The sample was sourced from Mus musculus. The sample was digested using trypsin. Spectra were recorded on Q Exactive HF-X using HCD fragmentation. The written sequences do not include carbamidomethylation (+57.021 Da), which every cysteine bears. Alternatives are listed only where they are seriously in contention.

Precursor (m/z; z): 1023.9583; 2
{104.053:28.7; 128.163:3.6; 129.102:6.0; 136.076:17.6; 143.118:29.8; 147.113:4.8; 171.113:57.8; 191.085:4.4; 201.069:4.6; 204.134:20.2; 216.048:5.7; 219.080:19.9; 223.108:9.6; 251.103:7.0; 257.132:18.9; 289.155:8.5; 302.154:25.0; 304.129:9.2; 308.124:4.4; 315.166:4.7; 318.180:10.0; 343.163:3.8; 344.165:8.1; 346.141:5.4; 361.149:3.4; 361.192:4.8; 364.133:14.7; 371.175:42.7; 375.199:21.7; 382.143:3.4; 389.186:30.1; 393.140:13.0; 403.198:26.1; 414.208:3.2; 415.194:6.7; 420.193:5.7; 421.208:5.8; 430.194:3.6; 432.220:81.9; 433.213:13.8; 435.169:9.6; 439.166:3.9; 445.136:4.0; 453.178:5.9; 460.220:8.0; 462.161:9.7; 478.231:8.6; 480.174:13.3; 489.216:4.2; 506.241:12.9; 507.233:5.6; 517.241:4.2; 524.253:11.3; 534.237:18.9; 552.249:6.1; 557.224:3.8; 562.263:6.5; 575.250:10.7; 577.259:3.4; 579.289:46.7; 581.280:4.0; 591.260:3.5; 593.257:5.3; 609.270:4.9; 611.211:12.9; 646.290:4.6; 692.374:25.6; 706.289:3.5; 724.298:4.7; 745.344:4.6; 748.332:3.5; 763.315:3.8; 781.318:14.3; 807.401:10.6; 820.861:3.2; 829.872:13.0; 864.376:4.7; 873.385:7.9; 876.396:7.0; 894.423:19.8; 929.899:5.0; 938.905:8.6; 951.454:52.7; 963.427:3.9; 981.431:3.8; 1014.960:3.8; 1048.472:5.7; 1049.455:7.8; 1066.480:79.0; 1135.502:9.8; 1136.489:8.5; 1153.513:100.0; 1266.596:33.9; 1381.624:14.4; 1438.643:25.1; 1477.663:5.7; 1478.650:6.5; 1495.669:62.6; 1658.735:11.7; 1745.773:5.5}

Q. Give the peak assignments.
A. 104.053: immonium M, 129.102: y1-H2O, 136.076: immonium Y, 143.118: a2, 147.113: y1, 171.113: b2, 191.085: int. MS-CO, 201.069: int. MS-H2O, 204.134: y2, 219.080: int. MS, 223.108: int. SY-CO, 251.103: int. SY, 302.154: b3, 308.124: int. SYG, 318.180: y3, 343.163: int. GGDL, 361.192: a4, 364.133: int. MSY-H2O, 371.175: b4-H2O, 375.199: y4, 382.143: int. MSY, 389.186: b4, 393.140: int. YGGD, 415.194: y5-NH3, 432.220: y5, 439.166: int. MSYG, 524.253: a5, 534.237: b5-H2O, 552.249: b5, 562.263: y6-NH3, 577.259: y12^2, 579.289: y6, 581.280: a6, 591.260: b6-H2O, 609.270: b6, 692.374: y7, 748.332: y16^2, 763.315: b8-H2O, 781.318: b8, 807.401: y8, 820.861: y17-H2O^2, 829.872: y17^2, 864.376: y18-H2O^2, 873.385: y18^2, 876.396: b9-H2O, 929.899: y19-H2O^2, 938.905: y19^2, 951.454: y10, 963.427: b10-H2O, 981.431: b10, 1014.960: precursor-H2O^2, 1048.472: y11-H2O, 1049.455: y11-NH3, 1066.480: y11, 1135.502: y12-H2O, 1136.489: y12-NH3, 1153.513: y12, 1266.596: y13, 1381.624: y14, 1438.643: y15, 1477.663: y16-H2O, 1478.650: y16-NH3, 1495.669: y16, 1658.735: y17, 1745.773: y18

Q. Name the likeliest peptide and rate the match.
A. AVMSYGGDLSN[Deamidated]GSDLFGGNGK
Match confidence: 99%